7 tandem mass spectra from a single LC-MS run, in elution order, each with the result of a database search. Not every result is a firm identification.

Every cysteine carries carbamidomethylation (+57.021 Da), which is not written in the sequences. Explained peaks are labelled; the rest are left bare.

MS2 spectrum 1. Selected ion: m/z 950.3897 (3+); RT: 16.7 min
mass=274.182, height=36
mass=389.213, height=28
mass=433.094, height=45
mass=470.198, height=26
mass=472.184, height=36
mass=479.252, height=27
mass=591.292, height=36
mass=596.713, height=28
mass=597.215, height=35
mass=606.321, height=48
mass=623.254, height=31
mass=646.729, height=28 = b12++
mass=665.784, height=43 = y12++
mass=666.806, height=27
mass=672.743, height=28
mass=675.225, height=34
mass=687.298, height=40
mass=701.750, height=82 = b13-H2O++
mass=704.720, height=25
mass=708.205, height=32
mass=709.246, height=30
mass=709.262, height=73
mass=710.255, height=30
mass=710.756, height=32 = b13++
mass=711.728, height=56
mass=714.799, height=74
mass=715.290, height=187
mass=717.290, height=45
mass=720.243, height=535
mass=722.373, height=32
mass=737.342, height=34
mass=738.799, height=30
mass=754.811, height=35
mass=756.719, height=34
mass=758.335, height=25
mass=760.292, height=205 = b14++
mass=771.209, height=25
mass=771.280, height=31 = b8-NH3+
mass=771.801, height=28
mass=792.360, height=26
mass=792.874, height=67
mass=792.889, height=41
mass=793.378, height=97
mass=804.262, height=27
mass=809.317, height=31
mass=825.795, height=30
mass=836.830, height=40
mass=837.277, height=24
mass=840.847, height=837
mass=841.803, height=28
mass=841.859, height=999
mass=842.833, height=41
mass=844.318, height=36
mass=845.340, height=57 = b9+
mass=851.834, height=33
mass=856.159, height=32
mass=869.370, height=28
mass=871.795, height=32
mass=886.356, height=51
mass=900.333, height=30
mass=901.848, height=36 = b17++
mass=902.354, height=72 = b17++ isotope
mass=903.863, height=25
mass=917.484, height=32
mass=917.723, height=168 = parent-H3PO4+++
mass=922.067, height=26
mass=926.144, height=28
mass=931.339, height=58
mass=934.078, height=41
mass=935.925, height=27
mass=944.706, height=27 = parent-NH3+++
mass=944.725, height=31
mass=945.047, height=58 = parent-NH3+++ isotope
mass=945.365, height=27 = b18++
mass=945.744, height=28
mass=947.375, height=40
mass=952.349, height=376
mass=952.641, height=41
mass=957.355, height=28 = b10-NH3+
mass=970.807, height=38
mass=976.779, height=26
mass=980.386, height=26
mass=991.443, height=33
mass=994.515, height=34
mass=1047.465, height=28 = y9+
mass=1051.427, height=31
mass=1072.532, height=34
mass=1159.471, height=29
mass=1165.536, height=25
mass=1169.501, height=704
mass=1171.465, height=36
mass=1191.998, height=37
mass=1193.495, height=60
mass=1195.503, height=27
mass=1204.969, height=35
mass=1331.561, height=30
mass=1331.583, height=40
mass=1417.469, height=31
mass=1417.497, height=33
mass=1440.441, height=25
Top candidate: RGGGDEESGEHT(ph)QVPADSPDSQEEQK (85%)
Mass error: +1.8 ppm
Matched intensity: 13%

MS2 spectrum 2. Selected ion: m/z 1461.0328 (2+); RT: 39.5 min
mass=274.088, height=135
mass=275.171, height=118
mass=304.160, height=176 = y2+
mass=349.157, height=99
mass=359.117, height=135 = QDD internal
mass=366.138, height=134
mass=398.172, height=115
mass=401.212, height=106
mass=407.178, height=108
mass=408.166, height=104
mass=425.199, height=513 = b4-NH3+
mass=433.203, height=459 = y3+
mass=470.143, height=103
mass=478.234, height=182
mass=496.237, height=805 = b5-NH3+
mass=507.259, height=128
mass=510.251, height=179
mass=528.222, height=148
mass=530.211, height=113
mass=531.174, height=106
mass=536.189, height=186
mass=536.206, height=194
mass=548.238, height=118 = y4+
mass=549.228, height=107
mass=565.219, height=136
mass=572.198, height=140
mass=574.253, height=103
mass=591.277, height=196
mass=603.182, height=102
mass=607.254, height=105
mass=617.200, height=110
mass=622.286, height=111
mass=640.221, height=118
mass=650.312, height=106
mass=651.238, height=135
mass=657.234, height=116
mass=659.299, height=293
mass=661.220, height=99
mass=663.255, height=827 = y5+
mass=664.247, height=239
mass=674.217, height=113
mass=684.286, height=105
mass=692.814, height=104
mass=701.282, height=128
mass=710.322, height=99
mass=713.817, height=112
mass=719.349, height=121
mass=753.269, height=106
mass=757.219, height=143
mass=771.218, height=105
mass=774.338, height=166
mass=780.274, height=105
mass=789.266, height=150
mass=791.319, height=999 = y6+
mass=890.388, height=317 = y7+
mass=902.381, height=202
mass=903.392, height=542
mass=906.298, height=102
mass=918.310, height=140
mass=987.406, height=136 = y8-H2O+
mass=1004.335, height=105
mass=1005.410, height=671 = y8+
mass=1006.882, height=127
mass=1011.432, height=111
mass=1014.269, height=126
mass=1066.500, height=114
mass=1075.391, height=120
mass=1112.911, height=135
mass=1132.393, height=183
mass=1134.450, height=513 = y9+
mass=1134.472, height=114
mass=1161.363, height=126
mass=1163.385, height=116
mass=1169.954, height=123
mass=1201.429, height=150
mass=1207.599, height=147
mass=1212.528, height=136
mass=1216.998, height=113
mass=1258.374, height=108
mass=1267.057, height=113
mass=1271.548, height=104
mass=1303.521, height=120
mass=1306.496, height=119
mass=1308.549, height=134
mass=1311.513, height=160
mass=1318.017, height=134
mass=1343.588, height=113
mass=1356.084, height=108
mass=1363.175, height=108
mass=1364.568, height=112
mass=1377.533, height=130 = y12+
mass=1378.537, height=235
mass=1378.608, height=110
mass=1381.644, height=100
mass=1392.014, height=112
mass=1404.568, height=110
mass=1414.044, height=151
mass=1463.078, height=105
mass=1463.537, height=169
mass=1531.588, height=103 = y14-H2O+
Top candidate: QAELAY(ph)NEEEDGDGGEEDVQDDEER (90%)
Mass error: -5.8 ppm
Matched intensity: 34%

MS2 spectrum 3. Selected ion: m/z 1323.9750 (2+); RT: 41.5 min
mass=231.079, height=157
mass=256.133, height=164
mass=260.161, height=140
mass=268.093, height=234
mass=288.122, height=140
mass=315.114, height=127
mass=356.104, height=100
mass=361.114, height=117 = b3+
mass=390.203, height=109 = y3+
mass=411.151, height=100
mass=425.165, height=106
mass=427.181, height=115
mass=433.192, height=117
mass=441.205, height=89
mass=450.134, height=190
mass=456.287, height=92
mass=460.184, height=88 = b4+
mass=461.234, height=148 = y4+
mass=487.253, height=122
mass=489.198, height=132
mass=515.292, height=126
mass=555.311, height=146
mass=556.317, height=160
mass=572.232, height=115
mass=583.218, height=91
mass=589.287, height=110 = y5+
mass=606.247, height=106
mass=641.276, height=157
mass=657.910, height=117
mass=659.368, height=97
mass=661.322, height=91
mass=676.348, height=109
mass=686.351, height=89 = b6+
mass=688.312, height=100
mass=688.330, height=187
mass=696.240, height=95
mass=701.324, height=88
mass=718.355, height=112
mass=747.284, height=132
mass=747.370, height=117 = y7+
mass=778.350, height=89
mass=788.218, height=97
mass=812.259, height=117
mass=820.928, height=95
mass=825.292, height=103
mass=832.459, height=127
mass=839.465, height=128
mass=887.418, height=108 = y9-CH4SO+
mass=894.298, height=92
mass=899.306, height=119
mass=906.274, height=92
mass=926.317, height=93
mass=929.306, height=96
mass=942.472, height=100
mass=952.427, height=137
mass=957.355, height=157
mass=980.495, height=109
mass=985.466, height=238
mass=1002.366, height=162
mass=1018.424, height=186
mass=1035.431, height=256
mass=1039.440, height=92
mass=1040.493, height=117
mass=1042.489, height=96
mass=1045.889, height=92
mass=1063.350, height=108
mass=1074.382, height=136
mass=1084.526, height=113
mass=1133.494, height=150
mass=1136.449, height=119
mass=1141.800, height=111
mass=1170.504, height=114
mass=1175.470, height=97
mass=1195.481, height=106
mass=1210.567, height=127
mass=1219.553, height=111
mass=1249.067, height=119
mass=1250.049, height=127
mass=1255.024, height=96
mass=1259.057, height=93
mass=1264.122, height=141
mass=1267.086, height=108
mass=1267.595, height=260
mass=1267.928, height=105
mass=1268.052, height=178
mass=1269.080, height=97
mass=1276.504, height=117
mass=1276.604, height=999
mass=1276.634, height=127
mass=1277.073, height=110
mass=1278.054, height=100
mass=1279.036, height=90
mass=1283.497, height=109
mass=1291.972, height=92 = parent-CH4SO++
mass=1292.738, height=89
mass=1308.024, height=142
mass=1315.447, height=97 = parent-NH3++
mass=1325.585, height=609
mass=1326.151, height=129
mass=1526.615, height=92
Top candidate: DNMVLIDSDDES(ph)DS(ph)GM(ox)ASQADQK (35%); or DNMVLIDS(ph)DDES(ph)DSGM(ox)ASQADQK (15%); or DNMVLIDS(ph)DDESDS(ph)GM(ox)ASQADQK (15%); or DNMVLIDSDDESDS(ph)GM(ox)AS(ph)QADQK (10%)

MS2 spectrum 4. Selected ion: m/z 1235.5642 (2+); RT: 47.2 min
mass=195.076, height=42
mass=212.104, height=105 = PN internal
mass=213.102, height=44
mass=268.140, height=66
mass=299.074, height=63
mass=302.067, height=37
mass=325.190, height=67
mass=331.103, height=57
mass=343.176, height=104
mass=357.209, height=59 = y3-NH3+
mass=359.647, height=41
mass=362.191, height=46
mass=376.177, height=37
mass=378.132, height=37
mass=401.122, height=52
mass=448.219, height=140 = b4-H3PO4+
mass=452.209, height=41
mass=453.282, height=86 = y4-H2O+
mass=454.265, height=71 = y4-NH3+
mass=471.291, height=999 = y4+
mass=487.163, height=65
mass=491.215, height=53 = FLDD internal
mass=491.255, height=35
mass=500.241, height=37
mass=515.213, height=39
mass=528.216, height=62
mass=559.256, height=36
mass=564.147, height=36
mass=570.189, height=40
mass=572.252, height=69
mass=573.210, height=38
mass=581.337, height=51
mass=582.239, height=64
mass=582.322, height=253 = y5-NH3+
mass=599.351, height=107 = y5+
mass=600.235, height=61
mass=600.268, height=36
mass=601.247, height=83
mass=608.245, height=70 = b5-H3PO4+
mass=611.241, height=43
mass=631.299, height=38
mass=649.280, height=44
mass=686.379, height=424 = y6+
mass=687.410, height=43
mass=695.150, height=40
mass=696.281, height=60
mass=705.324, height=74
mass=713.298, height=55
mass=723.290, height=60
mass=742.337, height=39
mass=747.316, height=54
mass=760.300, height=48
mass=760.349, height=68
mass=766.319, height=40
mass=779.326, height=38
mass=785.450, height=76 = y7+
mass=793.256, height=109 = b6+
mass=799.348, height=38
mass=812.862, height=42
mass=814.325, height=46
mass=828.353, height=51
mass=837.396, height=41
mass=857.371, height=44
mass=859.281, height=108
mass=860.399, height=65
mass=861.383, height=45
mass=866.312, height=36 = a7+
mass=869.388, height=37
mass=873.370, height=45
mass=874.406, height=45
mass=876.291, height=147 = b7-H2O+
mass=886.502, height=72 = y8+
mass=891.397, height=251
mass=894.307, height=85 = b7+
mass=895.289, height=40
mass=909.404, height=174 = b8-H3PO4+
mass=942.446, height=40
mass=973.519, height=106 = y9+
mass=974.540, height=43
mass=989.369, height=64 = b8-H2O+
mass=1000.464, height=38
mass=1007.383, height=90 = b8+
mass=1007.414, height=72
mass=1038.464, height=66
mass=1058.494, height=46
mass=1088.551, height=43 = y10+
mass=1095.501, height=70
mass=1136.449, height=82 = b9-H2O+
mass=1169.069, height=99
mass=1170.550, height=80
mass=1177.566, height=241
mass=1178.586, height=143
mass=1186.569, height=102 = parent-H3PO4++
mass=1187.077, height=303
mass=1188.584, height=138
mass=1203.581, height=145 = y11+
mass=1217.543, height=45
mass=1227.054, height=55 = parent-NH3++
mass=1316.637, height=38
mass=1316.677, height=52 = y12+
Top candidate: KYSS(ph)CSTIFLDDSTVSQPNLK (65%); or KYS(ph)SCSTIFLDDSTVSQPNLK (30%)

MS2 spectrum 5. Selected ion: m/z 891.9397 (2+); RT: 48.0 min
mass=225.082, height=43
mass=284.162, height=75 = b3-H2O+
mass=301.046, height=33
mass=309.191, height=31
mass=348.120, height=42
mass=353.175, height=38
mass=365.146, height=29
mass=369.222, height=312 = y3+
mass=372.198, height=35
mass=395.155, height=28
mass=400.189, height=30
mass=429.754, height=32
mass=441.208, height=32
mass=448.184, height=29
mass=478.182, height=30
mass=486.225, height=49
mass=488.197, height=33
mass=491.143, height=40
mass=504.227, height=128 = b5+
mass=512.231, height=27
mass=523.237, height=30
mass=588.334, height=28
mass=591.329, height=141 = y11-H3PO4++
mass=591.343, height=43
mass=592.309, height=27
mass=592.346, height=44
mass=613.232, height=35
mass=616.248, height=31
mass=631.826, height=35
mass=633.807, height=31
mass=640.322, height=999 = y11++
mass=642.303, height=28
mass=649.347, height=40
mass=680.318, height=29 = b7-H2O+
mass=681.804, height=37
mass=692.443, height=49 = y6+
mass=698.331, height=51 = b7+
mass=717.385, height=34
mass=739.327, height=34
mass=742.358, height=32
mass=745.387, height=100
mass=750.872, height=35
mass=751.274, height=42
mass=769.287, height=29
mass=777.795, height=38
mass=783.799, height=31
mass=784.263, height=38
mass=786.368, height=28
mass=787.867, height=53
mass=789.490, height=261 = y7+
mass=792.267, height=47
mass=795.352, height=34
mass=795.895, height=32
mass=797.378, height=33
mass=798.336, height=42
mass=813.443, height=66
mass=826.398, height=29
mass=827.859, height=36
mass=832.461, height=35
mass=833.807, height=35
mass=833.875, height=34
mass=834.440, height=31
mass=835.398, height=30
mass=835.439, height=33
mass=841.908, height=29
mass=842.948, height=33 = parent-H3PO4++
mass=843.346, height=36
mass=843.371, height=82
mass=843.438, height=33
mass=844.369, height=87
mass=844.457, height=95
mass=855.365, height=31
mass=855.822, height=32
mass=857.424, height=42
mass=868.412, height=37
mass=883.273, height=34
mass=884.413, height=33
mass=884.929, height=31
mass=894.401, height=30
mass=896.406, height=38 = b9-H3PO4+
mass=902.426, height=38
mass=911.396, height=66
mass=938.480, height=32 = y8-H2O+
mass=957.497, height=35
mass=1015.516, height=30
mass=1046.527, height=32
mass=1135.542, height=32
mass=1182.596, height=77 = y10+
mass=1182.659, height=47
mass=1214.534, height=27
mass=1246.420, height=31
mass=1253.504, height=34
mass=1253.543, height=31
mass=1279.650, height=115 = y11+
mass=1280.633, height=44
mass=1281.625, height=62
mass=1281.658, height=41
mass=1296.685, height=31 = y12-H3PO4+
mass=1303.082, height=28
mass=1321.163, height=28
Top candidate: TSISDPPES(ph)PPLLPPR (90%)
Mass error: +2.7 ppm
Matched intensity: 42%

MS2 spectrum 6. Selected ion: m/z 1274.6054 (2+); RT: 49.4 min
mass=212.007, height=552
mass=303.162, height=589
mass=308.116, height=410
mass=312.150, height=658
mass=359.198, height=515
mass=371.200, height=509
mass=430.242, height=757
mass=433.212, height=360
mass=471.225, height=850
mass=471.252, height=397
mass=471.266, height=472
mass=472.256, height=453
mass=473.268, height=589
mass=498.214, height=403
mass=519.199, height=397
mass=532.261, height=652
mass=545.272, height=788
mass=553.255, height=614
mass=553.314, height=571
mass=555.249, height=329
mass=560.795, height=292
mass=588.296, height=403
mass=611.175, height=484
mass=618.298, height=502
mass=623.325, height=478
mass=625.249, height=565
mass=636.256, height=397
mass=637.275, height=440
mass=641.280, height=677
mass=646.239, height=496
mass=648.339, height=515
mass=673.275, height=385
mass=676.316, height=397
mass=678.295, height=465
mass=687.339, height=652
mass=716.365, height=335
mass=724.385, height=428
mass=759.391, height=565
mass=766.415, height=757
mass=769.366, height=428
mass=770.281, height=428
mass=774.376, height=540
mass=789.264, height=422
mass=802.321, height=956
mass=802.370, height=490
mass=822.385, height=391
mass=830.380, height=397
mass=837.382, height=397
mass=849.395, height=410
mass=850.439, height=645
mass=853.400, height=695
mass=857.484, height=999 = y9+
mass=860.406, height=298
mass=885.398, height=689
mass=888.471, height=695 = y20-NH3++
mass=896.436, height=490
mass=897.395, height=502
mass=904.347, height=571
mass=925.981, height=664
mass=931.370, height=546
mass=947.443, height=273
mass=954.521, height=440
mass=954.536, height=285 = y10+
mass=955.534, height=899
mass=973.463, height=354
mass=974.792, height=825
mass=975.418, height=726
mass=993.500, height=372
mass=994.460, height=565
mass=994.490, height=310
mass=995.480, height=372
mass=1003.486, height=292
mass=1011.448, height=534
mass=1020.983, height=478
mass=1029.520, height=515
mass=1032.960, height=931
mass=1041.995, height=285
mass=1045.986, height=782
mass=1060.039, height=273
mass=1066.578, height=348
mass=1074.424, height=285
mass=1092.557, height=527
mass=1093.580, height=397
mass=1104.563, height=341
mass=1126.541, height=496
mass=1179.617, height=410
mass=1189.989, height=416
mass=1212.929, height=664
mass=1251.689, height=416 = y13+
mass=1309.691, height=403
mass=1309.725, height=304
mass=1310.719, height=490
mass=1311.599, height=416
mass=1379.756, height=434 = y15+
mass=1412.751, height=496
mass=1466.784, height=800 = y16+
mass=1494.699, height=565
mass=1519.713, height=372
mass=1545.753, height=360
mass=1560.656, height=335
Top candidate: M(ox)TSS(ph)PVGPGTASAGPSLPGGALPTSVR (40%); or M(ox)TS(ph)SPVGPGTASAGPSLPGGALPTSVR (10%); or M(ox)T(ph)SSPVGPGTASAGPSLPGGALPTSVR (5%)

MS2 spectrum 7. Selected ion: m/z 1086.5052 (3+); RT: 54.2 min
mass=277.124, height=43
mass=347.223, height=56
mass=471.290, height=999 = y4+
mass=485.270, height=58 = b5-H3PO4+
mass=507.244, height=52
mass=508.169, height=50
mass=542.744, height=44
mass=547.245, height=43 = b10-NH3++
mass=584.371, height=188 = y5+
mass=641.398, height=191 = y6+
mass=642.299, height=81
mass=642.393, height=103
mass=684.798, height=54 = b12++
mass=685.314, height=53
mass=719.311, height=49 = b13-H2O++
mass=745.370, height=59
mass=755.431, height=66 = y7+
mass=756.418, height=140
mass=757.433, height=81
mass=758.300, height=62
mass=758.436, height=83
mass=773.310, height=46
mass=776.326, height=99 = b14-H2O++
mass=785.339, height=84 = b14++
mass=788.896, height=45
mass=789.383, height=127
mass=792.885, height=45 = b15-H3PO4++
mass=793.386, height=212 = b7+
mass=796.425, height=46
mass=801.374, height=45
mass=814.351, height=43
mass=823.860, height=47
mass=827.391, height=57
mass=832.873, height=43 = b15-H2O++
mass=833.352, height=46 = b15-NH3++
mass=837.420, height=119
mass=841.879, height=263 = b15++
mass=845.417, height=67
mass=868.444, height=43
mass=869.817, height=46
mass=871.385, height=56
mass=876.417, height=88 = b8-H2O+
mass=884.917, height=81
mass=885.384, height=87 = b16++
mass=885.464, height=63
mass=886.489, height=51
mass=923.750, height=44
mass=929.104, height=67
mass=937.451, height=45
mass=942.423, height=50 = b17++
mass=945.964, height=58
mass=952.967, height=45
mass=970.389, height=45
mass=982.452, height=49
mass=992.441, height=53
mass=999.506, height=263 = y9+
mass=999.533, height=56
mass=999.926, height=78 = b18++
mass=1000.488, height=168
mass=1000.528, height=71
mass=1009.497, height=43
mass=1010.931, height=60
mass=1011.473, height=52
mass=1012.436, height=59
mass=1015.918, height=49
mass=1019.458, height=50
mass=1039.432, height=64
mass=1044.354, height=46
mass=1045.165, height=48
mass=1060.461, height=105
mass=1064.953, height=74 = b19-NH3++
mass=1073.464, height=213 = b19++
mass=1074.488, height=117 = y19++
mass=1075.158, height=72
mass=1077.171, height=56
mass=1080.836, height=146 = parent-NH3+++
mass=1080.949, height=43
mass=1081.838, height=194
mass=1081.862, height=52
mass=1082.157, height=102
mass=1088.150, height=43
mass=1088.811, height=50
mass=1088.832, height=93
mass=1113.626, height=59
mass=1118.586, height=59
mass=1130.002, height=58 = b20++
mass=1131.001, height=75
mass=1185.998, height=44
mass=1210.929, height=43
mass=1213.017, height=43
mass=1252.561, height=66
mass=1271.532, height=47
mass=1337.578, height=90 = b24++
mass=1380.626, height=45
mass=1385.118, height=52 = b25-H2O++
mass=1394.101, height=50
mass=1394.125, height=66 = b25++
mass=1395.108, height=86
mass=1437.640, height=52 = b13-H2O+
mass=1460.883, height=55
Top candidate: KVTSS(ph)PITSEEESNLSNDFIDENGLPINK (70%); or KVTS(ph)SPITSEEESNLSNDFIDENGLPINK (20%); or KVT(ph)SSPITSEEESNLSNDFIDENGLPINK (5%)

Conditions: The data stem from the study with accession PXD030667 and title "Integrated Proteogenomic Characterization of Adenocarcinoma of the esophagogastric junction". The sample was prepared from Homo sapiens. Proteogenomic study of adenocarcinoma of the esophagogastric junction (AEG), profiling the proteome and phosphoproteome of tumor tissues and paired normal adjacent tissues from 103 untreated patients. Tumor versus normal differences and proteomic subtypes of tumors were examined. Protease used: trypsin. These spectra were measured on autoflex.